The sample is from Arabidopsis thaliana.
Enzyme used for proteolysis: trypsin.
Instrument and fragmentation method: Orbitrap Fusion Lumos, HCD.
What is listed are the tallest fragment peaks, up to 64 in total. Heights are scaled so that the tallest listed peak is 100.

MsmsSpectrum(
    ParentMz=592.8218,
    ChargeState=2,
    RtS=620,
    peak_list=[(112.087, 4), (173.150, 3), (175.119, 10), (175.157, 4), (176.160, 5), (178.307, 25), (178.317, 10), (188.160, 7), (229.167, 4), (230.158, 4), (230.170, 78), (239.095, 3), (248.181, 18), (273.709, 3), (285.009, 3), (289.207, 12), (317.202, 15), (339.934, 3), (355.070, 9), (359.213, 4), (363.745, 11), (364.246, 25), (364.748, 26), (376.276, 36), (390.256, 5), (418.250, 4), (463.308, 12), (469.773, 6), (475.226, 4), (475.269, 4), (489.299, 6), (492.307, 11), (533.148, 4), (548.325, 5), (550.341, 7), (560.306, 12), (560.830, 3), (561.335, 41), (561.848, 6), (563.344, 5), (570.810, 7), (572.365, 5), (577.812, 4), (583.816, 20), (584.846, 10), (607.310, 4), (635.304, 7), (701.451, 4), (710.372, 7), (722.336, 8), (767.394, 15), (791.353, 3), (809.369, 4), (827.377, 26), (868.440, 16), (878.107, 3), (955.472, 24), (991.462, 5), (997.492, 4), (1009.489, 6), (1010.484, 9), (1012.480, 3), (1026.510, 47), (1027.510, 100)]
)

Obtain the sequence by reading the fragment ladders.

The neutral mass calculated from the precursor m/z 592.8218 and charge 2+ is 1183.629 Da.

For the y series, read from the C-terminus and start from water plus a proton (19.018):
y1 376.276: +357.258 = K(+229.16)
y2 463.308: +87.032 = S
y3 550.341: +87.033 = S
y4 710.372: +160.031 = C(+57.02)
y5 767.394: +57.022 = G
y6 868.440: +101.046 = T
Gap from the last y ion to MH+: 316.20 = S with the terminal +229.16

The b series goes from the N-terminus, and its starting value is a proton (1.007):
b1 317.202: +316.195 = S with the terminal +229.16
b2 418.250: +101.048 = T
b3 475.269: +57.019 = G
b4 635.304: +160.035 = C(+57.02)
b5 722.336: +87.032 = S
b6 809.369: +87.033 = S
How far from the last b ion to MH+ minus water? 357.26 = K(+229.16)

Result: [TMT6plex]-STGC[Carbamidomethyl]SSK[TMT6plex], 1183.627 Da (calculated).

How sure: firm, 99%
What each peak is:
376.276,y1+
463.308,y2+
550.341,y3+
710.372,y4+
767.394,y5+
868.440,y6+
317.202,b1+
418.250,b2+
475.269,b3+
635.304,b4+
722.336,b5+
809.369,b6+
791.353,b6-H2O+
289.207,a1+
390.256,a2+
607.310,a4+
583.816,p-H2O++
230.170,cleaved tag